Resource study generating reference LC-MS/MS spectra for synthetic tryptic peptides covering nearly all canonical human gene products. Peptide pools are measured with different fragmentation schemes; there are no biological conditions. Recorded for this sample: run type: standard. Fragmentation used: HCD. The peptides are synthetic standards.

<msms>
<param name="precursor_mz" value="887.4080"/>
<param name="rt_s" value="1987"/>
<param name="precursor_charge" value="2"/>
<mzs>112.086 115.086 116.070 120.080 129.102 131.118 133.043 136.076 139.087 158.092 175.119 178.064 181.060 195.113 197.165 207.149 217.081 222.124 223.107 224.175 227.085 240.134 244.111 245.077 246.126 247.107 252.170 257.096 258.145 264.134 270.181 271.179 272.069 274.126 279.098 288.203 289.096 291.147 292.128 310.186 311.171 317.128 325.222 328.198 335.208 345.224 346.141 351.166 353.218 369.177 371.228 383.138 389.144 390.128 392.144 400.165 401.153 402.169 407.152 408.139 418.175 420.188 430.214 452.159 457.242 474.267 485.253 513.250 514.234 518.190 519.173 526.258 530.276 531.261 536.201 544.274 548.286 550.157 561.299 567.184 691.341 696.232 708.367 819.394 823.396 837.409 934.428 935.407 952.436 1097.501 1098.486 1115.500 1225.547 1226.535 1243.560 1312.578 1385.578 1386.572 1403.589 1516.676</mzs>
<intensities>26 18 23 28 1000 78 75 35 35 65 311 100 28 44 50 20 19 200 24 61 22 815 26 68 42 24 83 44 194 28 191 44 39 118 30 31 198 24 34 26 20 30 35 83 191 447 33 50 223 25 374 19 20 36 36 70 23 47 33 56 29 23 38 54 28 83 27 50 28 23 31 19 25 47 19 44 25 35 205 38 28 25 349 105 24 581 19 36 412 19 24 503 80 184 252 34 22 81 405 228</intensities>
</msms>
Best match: EKLC[+57.0215]QYDEFSEGLR
Match confidence: 0.99
PTMs: carbamidomethylation on C4
Chemical formula: C76H116N20O27S
Calculated mass: 1772.8039 Da
Error: -1.4 ppm
Matched intensity: 68%
Residues whose order the peaks leave open: E1-K2
What each peak is: 112.086 = R-17 immonium, 120.080 = F immonium, 133.043 = C(cam) immonium, 136.076 = Y immonium, 158.092 = y1-17, 175.119 = y1, 217.081 = SE internal, 240.134 = b2-18, 245.077 = DE internal, 258.145 = b2, 264.134 = QY-28 internal, 271.179 = y2-17, 279.098 = YD internal, 288.203 = y2, 289.096 = C[+57.0215]Q internal, 292.128 = QY internal, 328.198 = y3-17, 345.224 = y3, 353.218 = b3-18, 371.228 = b3, 390.128 = YDE-18 internal, 392.144 = DEF internal, 408.139 = YDE internal, 452.159 = C[+57.0215]QY internal, 457.242 = y4-17, 474.267 = y4, 513.250 = b4-18, 514.234 = b4-17, 530.276 = KLC[+57.0215]Q internal, 531.261 = b4, 536.201 = QYDE internal, 544.274 = y5-17, 561.299 = y5, 567.184 = C[+57.0215]QYD internal, 691.341 = y6-17, 708.367 = y6, 819.394 = y7-18, 837.409 = y7, 934.428 = y8-18, 935.407 = y8-17, 952.436 = y8, 1115.500 = y9, 1225.547 = y10-18, 1226.535 = y10-17, 1243.560 = y10, 1385.578 = y11-18, 1386.572 = y11-17, 1403.589 = y11, 1516.676 = y12